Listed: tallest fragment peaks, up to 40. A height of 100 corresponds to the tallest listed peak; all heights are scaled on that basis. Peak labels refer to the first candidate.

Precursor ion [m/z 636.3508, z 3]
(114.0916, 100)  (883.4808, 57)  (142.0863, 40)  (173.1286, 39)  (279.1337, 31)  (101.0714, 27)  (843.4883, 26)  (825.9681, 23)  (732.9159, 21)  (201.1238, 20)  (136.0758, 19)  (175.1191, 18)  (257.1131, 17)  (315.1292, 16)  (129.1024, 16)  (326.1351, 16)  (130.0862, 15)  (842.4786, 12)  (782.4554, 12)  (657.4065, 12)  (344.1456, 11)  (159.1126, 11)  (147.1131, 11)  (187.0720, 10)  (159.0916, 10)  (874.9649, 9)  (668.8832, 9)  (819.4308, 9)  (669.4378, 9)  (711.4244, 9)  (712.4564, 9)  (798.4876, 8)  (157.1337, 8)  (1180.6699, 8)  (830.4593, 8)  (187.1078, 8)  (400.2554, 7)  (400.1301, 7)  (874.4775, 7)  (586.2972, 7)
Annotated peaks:
  101.0714 Q immonium
  114.0916 a1
  129.1024 y1-H2O
  130.0862 y1-NH3
  142.0863 b1
  147.1131 y1
  159.1126 int SV-CO
  187.0720 int AD
  187.1078 int SV
  257.1131 b2
  326.1351 b3-H2O
  344.1456 b3
  400.2554 y4
  668.8832 y12++
  669.4378 y6
  732.9159 y13++
  782.4554 y14++
  798.4876 y7
  825.9681 y15++
  874.4775 y16-H2O++
  874.9649 y16-NH3++
  883.4808 y16++
  1180.6699 y11
Putative peptide: [+42.0106]-VDSVQRPVADEIRPGVK
Reliability: secure, 99%
Monoisotopic mass: 1906.0272 Da
Intensity explained: 64%
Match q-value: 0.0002
Neutral mass: 1906.031 Da

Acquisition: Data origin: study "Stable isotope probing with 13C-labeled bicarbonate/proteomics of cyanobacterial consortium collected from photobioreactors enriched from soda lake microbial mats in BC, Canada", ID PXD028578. Organism: Phormidium sp. OSCR. Experimental condition: material: cell pellet; treatment: 13C-bicarbonate (2% 13C); setting: stirred photobioreactor, 16:8 h light:dark. Proteolysis was carried out with trypsin. For these measurements the instrument was Q Exactive and fragmentation was done by HCD.